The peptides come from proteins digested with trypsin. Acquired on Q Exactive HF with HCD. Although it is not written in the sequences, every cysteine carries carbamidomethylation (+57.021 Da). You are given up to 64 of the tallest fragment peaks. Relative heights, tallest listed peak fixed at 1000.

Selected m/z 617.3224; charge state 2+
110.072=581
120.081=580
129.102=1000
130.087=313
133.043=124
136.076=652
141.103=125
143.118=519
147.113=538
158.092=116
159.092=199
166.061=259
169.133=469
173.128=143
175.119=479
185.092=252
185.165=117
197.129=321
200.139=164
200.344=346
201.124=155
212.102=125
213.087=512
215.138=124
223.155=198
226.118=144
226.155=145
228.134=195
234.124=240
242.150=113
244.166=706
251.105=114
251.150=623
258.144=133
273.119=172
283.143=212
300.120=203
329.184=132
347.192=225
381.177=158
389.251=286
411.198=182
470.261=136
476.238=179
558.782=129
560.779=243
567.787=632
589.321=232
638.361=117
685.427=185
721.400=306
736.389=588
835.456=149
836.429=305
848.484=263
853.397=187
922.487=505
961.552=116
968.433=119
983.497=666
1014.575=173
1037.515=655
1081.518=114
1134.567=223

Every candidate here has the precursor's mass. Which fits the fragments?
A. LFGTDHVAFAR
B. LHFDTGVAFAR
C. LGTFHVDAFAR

Candidate B. Matched b and y ions by option: 2 for A, 6 for B and 2 for C.

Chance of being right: 99%
Peak labels: 110.072 Imm-H; 120.081 Imm-F; 158.092 y1-NH3; 175.119 y1; 223.155 a2; 228.134 internal-GVA; 251.150 b2; 258.144 internal-TGV; 329.184 internal-TGVA; 560.779 y10++; 721.400 y7; 836.429 y8; 983.497 y9